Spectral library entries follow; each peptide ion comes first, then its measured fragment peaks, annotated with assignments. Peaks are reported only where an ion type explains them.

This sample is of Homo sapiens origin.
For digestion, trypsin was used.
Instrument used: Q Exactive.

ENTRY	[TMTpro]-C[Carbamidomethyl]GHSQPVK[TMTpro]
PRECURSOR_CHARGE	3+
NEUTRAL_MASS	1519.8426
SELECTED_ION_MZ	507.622
mz | I % | label
--- | --- | ---
451.3215 | 36 | y1
465.2500 | 9 | b1
522.2656 | 16 | b2
550.3898 | 11 | y2
647.4402 | 100 | y3
659.3275 | 9 | b3
$$$$
Reliability: confident

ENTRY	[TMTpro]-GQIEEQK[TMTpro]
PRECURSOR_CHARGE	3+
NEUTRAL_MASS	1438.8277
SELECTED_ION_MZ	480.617
mz | I % | label
--- | --- | ---
305.2140 | 10 | intact tag
451.3193 | 79 | y1
462.3003 | 6 | a2
490.2960 | 100 | b2
562.3526 | 18 | y2-17
575.3829 | 8 | a3
579.3782 | 25 | y2
586.3517 | 3 | b3-17
603.3783 | 53 | b3
690.4102 | 13 | y3-18
704.4258 | 4 | a4
708.4214 | 23 | y3
732.4211 | 37 | b4
837.4650 | 5 | y4
861.4633 | 14 | b5
$$$$
Reliability: confident

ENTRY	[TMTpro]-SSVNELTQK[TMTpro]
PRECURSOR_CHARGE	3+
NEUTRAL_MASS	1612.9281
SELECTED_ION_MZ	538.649
mz | I % | label
--- | --- | ---
305.2135 | 17 | intact tag
461.2678 | 5 | b2-18
479.2776 | 20 | b2
550.3510 | 5 | a3
562.3448 | 20 | y2-17
578.3451 | 37 | b3
579.3773 | 41 | y2
680.4247 | 60 | y3
692.3884 | 46 | b4
821.4306 | 100 | b5
934.5143 | 17 | b6
$$$$
Reliability: confident

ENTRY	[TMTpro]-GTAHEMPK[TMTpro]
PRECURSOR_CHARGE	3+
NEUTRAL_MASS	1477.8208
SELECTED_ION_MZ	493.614
mz | I % | label
--- | --- | ---
400.7172 | 17 | b5^2
451.3195 | 49 | y1
534.3198 | 61 | b3
548.3724 | 100 | y2
671.3779 | 5 | b4
679.4108 | 15 | y3
$$$$
Reliability: confident

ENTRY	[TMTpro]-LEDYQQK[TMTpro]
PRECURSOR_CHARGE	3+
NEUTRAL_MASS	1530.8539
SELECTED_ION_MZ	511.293
mz | I % | label
--- | --- | ---
418.2977 | 18 | b1
451.3189 | 43 | y1
547.3416 | 13 | b2
562.3513 | 13 | y2-17
579.3775 | 32 | y2
644.3599 | 3 | b3-18
662.3674 | 100 | b3
690.4097 | 14 | y3-17
797.4380 | 6 | a4
825.4289 | 23 | b4
$$$$
Reliability: confident